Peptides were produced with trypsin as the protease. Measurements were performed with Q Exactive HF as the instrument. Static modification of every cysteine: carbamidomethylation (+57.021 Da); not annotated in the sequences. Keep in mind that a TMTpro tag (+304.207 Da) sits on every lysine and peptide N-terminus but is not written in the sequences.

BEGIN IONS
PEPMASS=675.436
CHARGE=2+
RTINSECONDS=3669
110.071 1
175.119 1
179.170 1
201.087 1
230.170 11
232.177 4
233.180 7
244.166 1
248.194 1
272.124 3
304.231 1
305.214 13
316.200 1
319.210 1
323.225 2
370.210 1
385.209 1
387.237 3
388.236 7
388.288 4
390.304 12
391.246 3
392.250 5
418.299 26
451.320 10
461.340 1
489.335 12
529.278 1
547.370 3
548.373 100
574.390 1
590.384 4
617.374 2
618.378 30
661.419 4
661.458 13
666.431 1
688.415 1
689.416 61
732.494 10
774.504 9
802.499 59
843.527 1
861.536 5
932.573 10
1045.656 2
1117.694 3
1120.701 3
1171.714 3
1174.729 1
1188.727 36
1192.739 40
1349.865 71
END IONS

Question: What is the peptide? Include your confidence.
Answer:
* LAEALPK | very strong, 99%

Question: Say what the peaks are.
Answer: 201.087 -> internal-AE, 272.124 -> internal-AEA, 305.214 -> tag ion, 385.209 -> internal-AEAL, 390.304 -> a1, 418.299 -> b1, 451.320 -> y1, 461.340 -> a2, 489.335 -> b2, 548.373 -> y2, 590.384 -> a3, 618.378 -> b3, 661.419 -> a4, 661.458 -> y3, 666.431 -> prec-H2O++, 689.416 -> b4, 732.494 -> y4, 774.504 -> a5, 802.499 -> b5, 843.527 -> y5-H2O, 861.536 -> y5, 932.573 -> y6, 1349.865 -> prec

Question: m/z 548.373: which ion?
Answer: mz=548.373; ion=y2; description=the last 2 residues (PK), charge 1+